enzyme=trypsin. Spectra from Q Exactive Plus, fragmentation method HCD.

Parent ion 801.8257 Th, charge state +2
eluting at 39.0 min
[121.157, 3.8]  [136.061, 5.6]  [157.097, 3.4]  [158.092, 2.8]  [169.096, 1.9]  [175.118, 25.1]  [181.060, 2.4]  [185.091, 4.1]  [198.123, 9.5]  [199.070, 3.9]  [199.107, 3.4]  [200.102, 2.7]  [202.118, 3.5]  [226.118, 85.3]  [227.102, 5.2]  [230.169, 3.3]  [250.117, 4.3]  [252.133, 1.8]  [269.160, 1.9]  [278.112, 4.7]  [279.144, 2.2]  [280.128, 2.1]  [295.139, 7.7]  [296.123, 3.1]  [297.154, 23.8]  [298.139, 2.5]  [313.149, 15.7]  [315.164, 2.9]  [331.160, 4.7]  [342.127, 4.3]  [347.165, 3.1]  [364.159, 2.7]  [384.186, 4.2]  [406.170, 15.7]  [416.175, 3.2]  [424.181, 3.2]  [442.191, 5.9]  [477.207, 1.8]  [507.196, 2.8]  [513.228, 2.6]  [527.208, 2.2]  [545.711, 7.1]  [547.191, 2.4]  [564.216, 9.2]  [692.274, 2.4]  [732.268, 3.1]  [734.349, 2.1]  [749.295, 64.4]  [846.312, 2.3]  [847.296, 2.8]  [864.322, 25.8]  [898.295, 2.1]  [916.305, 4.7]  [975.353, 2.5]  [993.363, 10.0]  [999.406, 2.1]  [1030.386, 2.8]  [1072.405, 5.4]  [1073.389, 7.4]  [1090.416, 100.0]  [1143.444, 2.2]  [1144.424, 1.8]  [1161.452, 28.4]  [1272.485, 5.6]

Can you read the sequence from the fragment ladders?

Precursor: m/z 801.8257; charge: 2+; neutral mass: 1601.637 Da.

The y ladder begins at 19.018 (water plus a proton) and is read from the C-terminus:
y1 175.118: +156.100 = R
y3 347.165: +172.047 = perhaps D + G (order unknown)
y4 507.196: +160.031 = C(+57.02)
y5 564.216: +57.020 = G
y6 692.274: +128.058 = Q
y7 749.295: +57.021 = G
y8 864.322: +115.027 = D
y9 993.363: +129.041 = E
y10 1090.416: +97.053 = P
y11 1161.452: +71.036 = A
Last y ion to whole peptide (MH+): 441.19 = a stretch that the mass alone does not identify

b-ion ladder, read starting at the N-terminus, from a single proton (1.007):
b(n) 442.191: +441.184 = a stretch that the mass alone does not identify
b(n) 513.228: +71.037 = A

These steps get as far as <gap 441.184>APEDGQGC(cam)<gap 172.047>R, leaving the gaps open.

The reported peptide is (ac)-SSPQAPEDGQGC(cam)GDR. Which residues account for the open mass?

Gap 441.184 -> (ac)-SSPQ (441.186)
Gap 172.047 -> GD (172.048)
The peptide's calculated mass is 1601.638 Da.

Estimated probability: 0.99
What each peak is:
ion	m/z
int(SP-28)	157.097
y1-17	158.092
int(AP)	169.096
y1	175.118
int(SP)	185.091
int(PQ-28)	198.123
b2-18	199.070
int(PE-28)	199.107
int(QA)	200.102
int(PQ)	226.118
int(PE)	227.102
int(APE-18)	280.128
int(SPQ-18)	295.139
b3-18	296.123
int(PQA)	297.154
int(APE)	298.139
int(SPQ)	313.149
int(PED)	342.127
y3	347.165
int(SPQA)	384.186
b4-18	424.181
b4	442.191
y4	507.196
b5	513.228
int(PEDGQ)	527.208
y10^2	545.711
y5-17	547.191
y5	564.216
y6	692.274
y7-17	732.268
y7	749.295
y8-18	846.312
y8-17	847.296
y8	864.322
y9-18	975.353
y9	993.363
y10-18	1072.405
y10-17	1073.389
y10	1090.416
y11-18	1143.444
y11-17	1144.424
y11	1161.452
y12-17	1272.485